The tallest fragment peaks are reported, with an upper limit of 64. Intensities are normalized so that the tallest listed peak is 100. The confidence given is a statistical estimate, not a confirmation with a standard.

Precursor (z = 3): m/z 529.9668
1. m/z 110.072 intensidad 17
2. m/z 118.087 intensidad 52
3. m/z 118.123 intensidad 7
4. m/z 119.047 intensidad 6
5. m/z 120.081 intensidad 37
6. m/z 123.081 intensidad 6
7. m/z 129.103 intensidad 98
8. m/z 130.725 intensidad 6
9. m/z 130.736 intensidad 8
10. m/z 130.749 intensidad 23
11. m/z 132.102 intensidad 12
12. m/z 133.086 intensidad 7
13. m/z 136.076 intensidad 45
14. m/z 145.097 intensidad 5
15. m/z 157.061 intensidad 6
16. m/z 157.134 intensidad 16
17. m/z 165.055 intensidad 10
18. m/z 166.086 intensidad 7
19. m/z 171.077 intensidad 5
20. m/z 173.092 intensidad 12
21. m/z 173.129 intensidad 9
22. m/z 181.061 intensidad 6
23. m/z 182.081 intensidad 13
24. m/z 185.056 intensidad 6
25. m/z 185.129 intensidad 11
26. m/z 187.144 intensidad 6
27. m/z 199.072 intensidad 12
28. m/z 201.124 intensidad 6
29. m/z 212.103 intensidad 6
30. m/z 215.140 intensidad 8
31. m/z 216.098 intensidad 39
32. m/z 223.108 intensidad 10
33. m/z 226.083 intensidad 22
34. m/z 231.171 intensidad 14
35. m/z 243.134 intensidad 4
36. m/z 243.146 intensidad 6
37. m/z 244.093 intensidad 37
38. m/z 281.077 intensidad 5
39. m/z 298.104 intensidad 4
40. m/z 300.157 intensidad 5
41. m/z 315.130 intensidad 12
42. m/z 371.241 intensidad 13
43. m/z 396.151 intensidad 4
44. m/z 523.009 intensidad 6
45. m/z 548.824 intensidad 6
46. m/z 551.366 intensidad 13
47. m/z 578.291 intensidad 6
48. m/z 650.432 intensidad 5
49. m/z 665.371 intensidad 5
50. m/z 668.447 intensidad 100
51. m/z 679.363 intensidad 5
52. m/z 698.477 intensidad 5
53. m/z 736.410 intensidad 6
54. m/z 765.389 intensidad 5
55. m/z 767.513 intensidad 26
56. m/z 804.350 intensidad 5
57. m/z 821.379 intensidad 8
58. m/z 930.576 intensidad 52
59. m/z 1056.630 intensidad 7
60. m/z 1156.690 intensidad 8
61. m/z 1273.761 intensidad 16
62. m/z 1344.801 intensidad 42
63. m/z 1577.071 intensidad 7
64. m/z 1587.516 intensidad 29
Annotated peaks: 118.087 y1+ +V | 231.171 y2+ +L | 668.447 y6+ | 767.513 y7+ +V | 930.576 y8+ +Y | 1273.761 y12+ | 1344.801 y13+ +A | 244.093 b2+ +NE | 315.130 b3+ +A | 821.379 b8+ | 679.363 b13++ | 226.083 b2-H2O+ | 298.104 b3-NH3+ | 804.350 b8-NH3+ | 216.098 a2+ | 145.097 AT-CO internal | 157.134 AI-CO internal | 173.092 AT internal | 185.129 AI internal | 243.146 GGK internal | 551.366 PRAIL internal | 136.076 imm Y
Interpretation: NEATGGKYVPRAILV, probability 0.99
PTMs: none | Matched intensity: 54% | Cleavages seen: 7 of 14 | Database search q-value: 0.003 | Protein match: Tubulin beta chain (TUBB, P07437) | Residues: 52-66 | Protein's organism: Homo sapiens | Neutral mass: 1586.879 Da | Order not shown by the fragments: N1-E2, T4-K7, P10-I13

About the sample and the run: Sample organism: Homo sapiens. Experimental condition: material: leukemic blasts; clinical group: acute myeloid leukemia; extract: MHC class I peptides. Digestion: none; peptides measured without protease treatment. The data come from Q Exactive HF.